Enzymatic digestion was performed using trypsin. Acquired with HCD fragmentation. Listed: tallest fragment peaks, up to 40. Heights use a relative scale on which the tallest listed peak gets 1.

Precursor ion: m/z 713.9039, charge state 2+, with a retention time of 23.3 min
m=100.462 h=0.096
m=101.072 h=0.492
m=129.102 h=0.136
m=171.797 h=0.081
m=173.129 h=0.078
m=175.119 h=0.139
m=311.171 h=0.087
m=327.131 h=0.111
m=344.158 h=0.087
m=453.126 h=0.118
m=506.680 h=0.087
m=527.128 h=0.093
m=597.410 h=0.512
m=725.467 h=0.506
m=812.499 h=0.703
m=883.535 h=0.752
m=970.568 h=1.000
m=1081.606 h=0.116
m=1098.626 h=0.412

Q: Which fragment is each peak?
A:
Q immonium 101.07
a2 173.13
y1 175.12
b3-H2O 311.17
internal-SQQ 344.16
y5 597.41
y7 725.47
y8 812.50
y9 883.54
y10 970.57
y11-NH3 1081.61
y11 1098.63

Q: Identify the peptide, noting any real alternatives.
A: LSQQSASGAPVLLR [0.99]